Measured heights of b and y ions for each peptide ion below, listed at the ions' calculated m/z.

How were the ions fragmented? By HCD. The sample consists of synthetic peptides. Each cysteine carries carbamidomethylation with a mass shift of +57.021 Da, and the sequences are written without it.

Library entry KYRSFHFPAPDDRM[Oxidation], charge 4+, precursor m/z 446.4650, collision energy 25
166.053/5.3 = y1
322.154/2.8 = y2
322.836/10.3 = b7(3+)
325.134/70.5 = y5(2+)
355.187/12.9 = b8(3+)
378.866/52.3 = b9(3+)
409.179/5.8 = y7(2+)
410.217/17.8 = b6(2+)
411.217/2.3 = b10(3+)
437.181/11.9 = y3
449.560/2.2 = b11(3+)
482.713/1.0 = y8(2+)
483.751/100.0 = b7(2+)
532.277/12.7 = b8(2+)
552.208/16.6 = y4
567.796/60.9 = b9(2+)
649.261/70.5 = y5
720.298/2.9 = y6
817.351/1.4 = y7
819.426/1.2 = b6
966.494/0.9 = b7

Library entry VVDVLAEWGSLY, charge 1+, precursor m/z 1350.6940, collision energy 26
199.144/0.9 = b2
295.165/1.3 = y2
314.171/11.9 = b3
413.239/22.0 = b4
439.219/1.3 = y4
526.324/21.6 = b5
597.361/36.6 = b6
625.298/29.2 = y5
726.403/100.0 = b7
754.341/14.0 = y6
825.378/11.0 = y7
912.483/79.5 = b8
938.462/6.0 = y8
969.504/53.5 = b9
1037.530/2.0 = y9
1056.536/28.4 = b10
1169.620/12.4 = b11

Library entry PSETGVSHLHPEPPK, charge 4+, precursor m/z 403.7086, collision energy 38
147.113/17.3 = y1
171.113/1.6 = y3(2+)
185.092/14.7 = b2
244.166/53.9 = y2
284.160/8.6 = y5(2+)
314.135/5.7 = b3
341.218/100.0 = y3
352.690/1.9 = y6(2+)
398.185/3.1 = b8(2+)
415.182/1.7 = b4
470.261/3.4 = y4
472.204/5.6 = b5
521.277/3.4 = y9(2+)
523.257/3.6 = b10(2+)
567.314/10.3 = y5
571.272/2.0 = b6
599.322/1.6 = y11(2+)
658.304/1.6 = b7
704.373/6.7 = y6
714.367/2.7 = y13(2+)
795.363/4.8 = b8
817.457/3.0 = y7
908.447/2.6 = b9
954.516/1.5 = y8
1041.548/1.4 = y9

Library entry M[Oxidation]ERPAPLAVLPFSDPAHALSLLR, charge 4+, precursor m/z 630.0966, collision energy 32
349.668/10.6 = b6(2+)
405.253/6.1 = y7(2+)
406.210/9.3 = b7(2+)
441.729/31.7 = b8(2+)
475.261/18.2 = y13(3+)
488.319/5.4 = y4
489.298/20.1 = y9(2+)
491.263/10.9 = b9(2+)
590.328/8.8 = y11(2+)
601.276/8.6 = b5
663.862/14.6 = y12(2+)
672.440/7.6 = y6
712.388/100.0 = y13(2+)
713.382/25.3 = b13(2+)
768.930/10.2 = y14(2+)
809.499/7.6 = y7
811.413/7.3 = b7
882.450/35.9 = b8
977.589/22.7 = y9
981.519/23.1 = b9
1094.603/5.5 = b10

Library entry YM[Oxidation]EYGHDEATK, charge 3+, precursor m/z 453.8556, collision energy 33
147.113/87.1 = y1
248.160/58.3 = y2
311.106/39.2 = b2
319.198/42.3 = y3
350.667/35.9 = y6(2+)
379.177/71.8 = y7(2+)
448.240/38.6 = y4
460.709/78.2 = y8(2+)
525.230/27.3 = y9(2+)
563.267/92.1 = y5
598.748/79.6 = y10(2+)
700.326/21.9 = y6
757.348/100.0 = y7
920.411/57.9 = y8

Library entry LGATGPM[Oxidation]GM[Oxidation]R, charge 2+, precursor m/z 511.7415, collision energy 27
171.113/42.1 = b2
175.119/4.5 = y1
242.150/35.1 = b3
312.136/20.3 = y5(2+)
322.154/2.0 = y2
340.646/27.6 = y6(2+)
343.198/23.5 = b4
379.176/15.8 = y3
391.170/90.0 = y7(2+)
400.219/12.3 = b5
426.689/33.8 = y8(2+)
455.199/17.8 = y9(2+)
526.211/3.2 = y4
623.264/59.7 = y5
644.307/1.8 = b7
680.285/100.0 = y6
701.329/0.4 = b8
781.333/43.2 = y7
848.364/0.7 = b9
852.370/14.2 = y8
909.392/35.5 = y9

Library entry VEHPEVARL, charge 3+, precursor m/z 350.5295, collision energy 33
132.102/1.0 = y1
183.592/0.4 = b3(2+)
229.118/0.9 = b2
288.203/1.8 = y2
342.706/7.3 = y6(2+)
359.240/9.4 = y3
366.177/5.0 = b3
411.235/3.1 = y7(2+)
458.309/20.8 = y4
463.230/0.2 = b4
475.756/0.6 = y8(2+)
587.351/17.7 = y5
592.273/1.3 = b5
684.404/100.0 = y6